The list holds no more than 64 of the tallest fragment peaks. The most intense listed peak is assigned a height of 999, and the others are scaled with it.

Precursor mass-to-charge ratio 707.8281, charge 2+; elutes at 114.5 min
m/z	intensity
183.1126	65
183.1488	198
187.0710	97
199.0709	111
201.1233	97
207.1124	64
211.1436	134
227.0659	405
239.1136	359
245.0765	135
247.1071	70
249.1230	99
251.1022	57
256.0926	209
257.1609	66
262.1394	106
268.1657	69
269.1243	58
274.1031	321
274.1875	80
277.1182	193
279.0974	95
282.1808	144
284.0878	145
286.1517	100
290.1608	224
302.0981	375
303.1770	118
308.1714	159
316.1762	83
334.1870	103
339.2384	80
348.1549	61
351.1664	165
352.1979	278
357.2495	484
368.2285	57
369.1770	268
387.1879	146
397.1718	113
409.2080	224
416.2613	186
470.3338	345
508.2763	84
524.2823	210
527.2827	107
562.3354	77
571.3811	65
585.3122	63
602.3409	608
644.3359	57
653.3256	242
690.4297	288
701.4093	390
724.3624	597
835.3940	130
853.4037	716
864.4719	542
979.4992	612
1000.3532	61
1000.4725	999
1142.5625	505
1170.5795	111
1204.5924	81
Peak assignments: 227.0659 -> b(2)-H2O | 245.0765 -> b(2) | 257.1609 -> y(2)-NH3 | 274.1031 -> a(3) | 274.1875 -> y(2) | 284.0878 -> b(3)-H2O | 302.0981 -> b(3) | 348.1549 -> int(FEA) | 397.1718 -> b(4)-H2O | 524.2823 -> y(4) | 653.3256 -> y(5) | 724.3624 -> y(6) | 835.3940 -> y(7)-H2O | 853.4037 -> y(7) | 1000.4725 -> y(8) | 1170.5795 -> y(10)
Possible identities:
  EDGLFEAESYVR, firm, 99%
Modifications: none; Formula: C62H91N15O23; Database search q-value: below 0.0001; Protein: Homoserine O-acetyltransferase (metXA, Q8KES7); Species: Chlorobaculum tepidum
Likely co-fragmented peptide: SGEYDYVWLQR/2 at m/z 708.33, with 303.1770 -> y(2) | 416.2613 -> y(3) | 602.3409 -> y(4) | 701.4093 -> y(5) | 864.4719 -> y(6) | 979.4992 -> y(7) | 1142.5625 -> y(8)

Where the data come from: The analysed material came from Chlorobaculum tepidum TLS. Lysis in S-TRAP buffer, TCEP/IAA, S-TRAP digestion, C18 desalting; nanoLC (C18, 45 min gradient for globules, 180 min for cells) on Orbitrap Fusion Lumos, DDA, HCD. Sample details: material: whole cell lysate; time: 20 hours post incubation. Cleavage enzyme: trypsin. Precursors were fragmented using HCD.